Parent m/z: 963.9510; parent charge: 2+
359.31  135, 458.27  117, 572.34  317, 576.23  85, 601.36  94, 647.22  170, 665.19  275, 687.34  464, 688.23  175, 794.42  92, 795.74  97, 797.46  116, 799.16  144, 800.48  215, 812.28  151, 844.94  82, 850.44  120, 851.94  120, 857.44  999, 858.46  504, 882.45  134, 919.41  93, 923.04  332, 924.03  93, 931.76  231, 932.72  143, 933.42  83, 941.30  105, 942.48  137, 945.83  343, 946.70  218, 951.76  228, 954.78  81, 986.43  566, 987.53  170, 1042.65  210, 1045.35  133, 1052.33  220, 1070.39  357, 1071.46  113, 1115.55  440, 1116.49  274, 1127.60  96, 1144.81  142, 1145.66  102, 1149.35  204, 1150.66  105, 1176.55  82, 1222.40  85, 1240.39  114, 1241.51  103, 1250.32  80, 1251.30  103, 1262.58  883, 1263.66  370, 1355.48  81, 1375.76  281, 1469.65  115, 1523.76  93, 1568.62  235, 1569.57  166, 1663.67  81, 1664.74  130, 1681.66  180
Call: ASM[Oxidation]DMIFEEGLDNVIAR
Assignment confidence: tentative, 50%
Could also be: ASMDM[Oxidation]IFEEGLDNVIAR [tentative, 45%]
Protein match: alanine--glyoxylate transaminase (KP509_09G093100, A0A8T2U6I7)
Location: 261-277
Observed mass: 1925.887 Da
Assignments, taking the likeliest candidate: 359.31 = y3 | 458.27 = y4 | 572.34 = y5 | 647.22 = b6-H2O | 665.19 = b6 | 687.34 = y6 | 688.23 = y6 13C | 800.48 = y7 | 812.28 = b7 | 857.44 = y8 | 858.46 = y8 13C | 941.30 = b8 | 954.78 = parent-H2O++ | 986.43 = y9 | 987.53 = y9 13C | 1052.33 = b9-H2O | 1070.39 = b9 | 1071.46 = b9 13C | 1115.55 = y10 | 1116.49 = y10 13C | 1222.40 = b11-H2O | 1240.39 = b11 | 1241.51 = b11 13C | 1262.58 = y11 | 1263.66 = y11 13C | 1355.48 = b12 | 1375.76 = y12 | 1469.65 = b13 | 1568.62 = b14 | 1569.57 = b14 13C | 1663.67 = b15-H2O | 1664.74 = b15-NH3 | 1681.66 = b15

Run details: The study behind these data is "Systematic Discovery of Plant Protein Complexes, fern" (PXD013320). Species of origin: Ceratopteris richardii. Sample details: run type: fraction series; material: frond extract; extract: native extract, size exclusion chromatography. The digest was prepared with trypsin. Instrument used: Orbitrap Fusion. Fragments were measured at unit resolution, so match them within 0.5 m/z.